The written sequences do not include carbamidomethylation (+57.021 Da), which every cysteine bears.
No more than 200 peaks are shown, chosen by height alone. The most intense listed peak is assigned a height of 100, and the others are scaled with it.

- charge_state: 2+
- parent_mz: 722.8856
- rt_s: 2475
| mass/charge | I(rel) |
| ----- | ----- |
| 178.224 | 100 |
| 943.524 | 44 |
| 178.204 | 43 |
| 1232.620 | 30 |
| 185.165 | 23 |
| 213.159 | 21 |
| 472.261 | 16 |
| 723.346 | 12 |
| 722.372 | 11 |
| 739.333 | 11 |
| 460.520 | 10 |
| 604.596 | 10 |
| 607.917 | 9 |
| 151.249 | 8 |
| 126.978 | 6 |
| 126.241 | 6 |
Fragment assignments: 943.52 is y7, 472.26 is y7 2+, 1232.62 is y10, 213.16 is b2, 185.17 is a2
Suggested sequence: LVSSDPEINTK[GG]K
Assignment confidence: tentative, 55%
Alternative assignments: LVSSDPEINTKK[GG] [speculative, 5%]
The fragments leave the site open.

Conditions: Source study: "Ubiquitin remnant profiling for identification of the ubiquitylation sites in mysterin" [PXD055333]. The sample material stems from Homo sapiens. Experimental condition: strain: HEK293T; material: cells; genotype: mysterin RING finger mutant (H4014N) overexpression; extract: K-ε-GG ubiquitin remnant peptide enrichment. Digested with trypsin. Tandem mass spectra were obtained on Orbitrap Fusion Lumos by means of HCD fragmentation.